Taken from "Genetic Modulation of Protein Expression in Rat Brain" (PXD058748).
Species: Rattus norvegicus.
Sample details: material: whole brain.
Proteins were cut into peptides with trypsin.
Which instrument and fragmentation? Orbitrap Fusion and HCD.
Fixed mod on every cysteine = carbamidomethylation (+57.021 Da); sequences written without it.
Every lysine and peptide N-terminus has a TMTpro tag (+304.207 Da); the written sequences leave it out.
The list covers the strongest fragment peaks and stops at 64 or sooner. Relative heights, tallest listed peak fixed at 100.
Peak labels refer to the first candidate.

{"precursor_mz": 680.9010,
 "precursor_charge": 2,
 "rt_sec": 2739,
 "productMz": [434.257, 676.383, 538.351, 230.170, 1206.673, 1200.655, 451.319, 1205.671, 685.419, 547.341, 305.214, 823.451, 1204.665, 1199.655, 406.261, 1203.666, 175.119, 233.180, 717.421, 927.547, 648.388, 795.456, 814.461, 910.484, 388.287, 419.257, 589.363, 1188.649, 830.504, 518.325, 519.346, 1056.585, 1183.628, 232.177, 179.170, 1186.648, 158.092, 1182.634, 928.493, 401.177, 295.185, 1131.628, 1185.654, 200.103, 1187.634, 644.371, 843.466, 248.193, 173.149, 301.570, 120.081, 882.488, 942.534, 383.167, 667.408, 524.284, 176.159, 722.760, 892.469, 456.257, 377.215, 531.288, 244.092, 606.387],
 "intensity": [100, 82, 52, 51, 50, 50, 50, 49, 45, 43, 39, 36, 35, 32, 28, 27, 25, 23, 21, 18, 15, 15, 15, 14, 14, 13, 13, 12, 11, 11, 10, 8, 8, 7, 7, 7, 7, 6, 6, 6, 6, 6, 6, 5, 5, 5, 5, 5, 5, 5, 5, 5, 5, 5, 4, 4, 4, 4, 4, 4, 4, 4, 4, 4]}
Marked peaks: {"whole tag": 305.214, "y1": 175.119, "b4": 717.421, "b1": 419.257, "b3": 589.363, "b5": 830.504, "b2": 518.325, "y1-NH3": 158.092, "y3-NH3": 401.177, "y5": 644.371, "y7": 843.466, "y8": 942.534, "y4": 531.288}
Leading candidate: NVAQLINER, probability 0.90
Mods: only the fixed ones | Monoisotopic mass: 1359.7795 Da | Explained intensity: 14% | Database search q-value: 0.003